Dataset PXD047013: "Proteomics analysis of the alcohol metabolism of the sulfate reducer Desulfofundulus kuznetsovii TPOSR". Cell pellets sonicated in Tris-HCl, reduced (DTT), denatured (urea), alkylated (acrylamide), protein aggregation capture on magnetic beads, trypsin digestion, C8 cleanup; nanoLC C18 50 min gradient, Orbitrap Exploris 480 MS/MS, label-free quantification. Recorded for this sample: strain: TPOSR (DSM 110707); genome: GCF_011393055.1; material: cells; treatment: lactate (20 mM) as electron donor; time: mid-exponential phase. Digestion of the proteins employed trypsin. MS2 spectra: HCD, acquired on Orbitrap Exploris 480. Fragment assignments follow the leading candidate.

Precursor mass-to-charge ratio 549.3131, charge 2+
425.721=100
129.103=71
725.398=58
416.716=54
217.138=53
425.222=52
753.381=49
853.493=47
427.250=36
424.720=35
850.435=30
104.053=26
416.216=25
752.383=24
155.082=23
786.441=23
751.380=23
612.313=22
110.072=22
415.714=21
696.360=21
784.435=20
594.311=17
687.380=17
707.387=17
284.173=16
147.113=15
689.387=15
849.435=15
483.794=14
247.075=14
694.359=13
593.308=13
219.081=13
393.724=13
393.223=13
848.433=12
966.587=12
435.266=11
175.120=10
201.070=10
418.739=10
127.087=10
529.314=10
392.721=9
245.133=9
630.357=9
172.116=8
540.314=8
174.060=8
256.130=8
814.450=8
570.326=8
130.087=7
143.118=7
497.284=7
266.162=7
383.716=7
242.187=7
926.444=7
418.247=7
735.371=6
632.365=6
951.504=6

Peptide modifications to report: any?
No modifications to list.

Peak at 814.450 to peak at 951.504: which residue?
Difference 137.054, in line with histidine (H) (residue mass 137.059).

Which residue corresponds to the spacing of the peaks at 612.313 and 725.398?
A gap of 113.085 fits leucine or isoleucine (L/I), residue mass 113.084.

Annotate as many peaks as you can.
Imm-M (104.05), Imm-H (110.07), y1-H2O (129.10), y1-NH3 (130.09), y1 (147.11), a2 (217.14), b2 (245.13), y2-H2O (266.16), y2 (284.17), y7-H2O++ (418.25), y7-NH3++ (418.74), y7++ (427.25), y8++ (483.79), y4 (497.28), y5 (612.31), y6-H2O (707.39), y6 (725.40), b7 (814.45), y7 (853.49), b8 (951.50)

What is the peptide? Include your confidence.
MLKLDNVHK [near certain]

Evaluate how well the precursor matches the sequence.
The calculated m/z is 549.3104, so the error is +4.9 ppm.

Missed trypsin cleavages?
1 altogether: after K3.

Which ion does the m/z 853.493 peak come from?
m/z 853.493 = y7; the last 7 residues (KLDNVHK), charge 1+.